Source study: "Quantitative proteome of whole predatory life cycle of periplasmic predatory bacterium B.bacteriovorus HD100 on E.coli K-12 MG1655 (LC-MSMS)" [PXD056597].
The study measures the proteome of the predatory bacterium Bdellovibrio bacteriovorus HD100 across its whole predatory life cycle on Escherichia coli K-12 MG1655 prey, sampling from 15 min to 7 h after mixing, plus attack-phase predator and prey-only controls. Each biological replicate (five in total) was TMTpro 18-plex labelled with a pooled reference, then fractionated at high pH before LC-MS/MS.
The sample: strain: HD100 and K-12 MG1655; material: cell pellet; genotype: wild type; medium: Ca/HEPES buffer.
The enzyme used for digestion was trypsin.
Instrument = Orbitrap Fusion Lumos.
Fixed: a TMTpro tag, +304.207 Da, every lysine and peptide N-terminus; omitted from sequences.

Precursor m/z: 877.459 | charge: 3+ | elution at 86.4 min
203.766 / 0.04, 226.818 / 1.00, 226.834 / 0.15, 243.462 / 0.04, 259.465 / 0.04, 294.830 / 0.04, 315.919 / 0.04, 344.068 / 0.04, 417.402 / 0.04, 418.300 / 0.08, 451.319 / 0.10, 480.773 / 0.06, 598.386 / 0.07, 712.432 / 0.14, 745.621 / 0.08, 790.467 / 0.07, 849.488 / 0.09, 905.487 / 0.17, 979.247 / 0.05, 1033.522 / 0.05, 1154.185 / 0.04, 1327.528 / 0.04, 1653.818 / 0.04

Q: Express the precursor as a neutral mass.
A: Multiplying (m/z − 1.00728) by 3 gives a neutral mass of 2629.355 Da.

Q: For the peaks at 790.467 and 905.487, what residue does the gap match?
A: The gap amounts to 115.020; the matching residue is aspartate (D) at residue mass 115.027.

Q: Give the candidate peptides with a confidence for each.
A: IGDSIDYLDDEIQHNFK
Est. probability: 0.99

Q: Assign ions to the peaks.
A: 418.300 [b1], 451.319 [y1], 598.386 [y2], 712.432 [y3], 790.467 [b5], 849.488 [y4], 905.487 [b6], 1653.818 [b12]

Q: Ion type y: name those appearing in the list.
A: y1, y2, y3 and y4.